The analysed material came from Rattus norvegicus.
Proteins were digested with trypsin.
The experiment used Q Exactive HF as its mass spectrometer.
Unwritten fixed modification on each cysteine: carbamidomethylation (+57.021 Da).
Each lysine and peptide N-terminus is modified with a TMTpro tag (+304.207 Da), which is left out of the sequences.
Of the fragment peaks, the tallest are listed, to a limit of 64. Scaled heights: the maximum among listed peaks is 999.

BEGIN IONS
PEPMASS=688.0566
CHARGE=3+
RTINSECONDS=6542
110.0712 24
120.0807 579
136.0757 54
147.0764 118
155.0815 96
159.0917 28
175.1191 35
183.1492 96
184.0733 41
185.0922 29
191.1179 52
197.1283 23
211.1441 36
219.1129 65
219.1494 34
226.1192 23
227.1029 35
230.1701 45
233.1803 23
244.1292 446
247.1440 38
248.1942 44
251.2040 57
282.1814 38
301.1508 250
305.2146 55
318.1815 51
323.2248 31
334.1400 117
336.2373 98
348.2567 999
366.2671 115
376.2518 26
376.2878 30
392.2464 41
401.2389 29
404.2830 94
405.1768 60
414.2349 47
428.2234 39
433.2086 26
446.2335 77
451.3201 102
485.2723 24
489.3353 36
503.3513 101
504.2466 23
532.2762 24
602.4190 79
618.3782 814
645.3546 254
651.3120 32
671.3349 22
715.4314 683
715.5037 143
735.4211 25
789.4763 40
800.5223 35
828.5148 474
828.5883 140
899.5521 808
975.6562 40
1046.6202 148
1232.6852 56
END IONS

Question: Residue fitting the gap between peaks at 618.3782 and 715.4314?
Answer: It works out to 97.0532, which fits proline (P) (residue mass 97.0528).

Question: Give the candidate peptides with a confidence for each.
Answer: VVDPLAFADVFVALGPQ - secure

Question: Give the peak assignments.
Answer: y_1 147.0764; y_2 244.1292; y_3 301.1508; y_4 414.2349; y_5 485.2723; b_1 404.2830; b_2 503.3513; b_3 618.3782; b_4 715.4314; b_5 828.5148; b_6 899.5521; b_7 1046.6202; b_9 1232.6852; y_2-H2O 226.1192; y_2-NH3 227.1029; a_1 376.2878; a_5 800.5223; internal GP 155.0815; internal PL-CO 183.1492; internal AF-CO 191.1179; internal PL 211.1441; internal AF 219.1129; internal VF-CO 219.1494; internal VF 247.1440; internal PLA 282.1814; internal FVA 318.1815; internal FAD 334.1400; internal AFAD 405.1768; internal FADV 433.2086; imm. F 120.0807; tag ion 305.2146

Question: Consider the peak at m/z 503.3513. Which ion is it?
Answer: The peak at m/z 503.3513 belongs to b_2, i.e. the first 2 residues (VV), charge 1+.